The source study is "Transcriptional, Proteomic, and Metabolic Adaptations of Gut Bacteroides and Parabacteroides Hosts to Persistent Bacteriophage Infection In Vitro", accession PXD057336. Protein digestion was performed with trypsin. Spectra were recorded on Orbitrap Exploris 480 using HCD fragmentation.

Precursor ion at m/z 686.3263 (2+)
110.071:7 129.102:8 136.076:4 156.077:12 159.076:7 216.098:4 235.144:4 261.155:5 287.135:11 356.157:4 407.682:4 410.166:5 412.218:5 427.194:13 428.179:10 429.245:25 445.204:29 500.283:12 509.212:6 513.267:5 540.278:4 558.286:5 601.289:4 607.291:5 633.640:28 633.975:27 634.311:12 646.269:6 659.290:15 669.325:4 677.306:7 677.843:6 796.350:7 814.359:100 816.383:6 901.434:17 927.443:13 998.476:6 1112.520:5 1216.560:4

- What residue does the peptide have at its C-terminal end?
  H, histidine.

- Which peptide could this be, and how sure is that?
  SATNAIPAHSHEH, probability 99%

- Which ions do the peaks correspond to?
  {"110.071": "imm. H", "156.077": "y1", "159.076": "b2", "216.098": "int TN", "287.135": "int ATN", "356.157": "b4-H2O", "407.682": "y7^2+", "427.194": "b5-H2O", "428.179": "b5-NH3", "445.204": "b5", "509.212": "y4", "540.278": "b6-H2O", "558.286": "b6", "607.291": "y11^2+", "646.269": "y5", "659.290": "int PAHSHE", "796.350": "y7-H2O", "814.359": "y7", "927.443": "y8", "998.476": "y9", "1112.520": "y10", "1216.560": "b12"}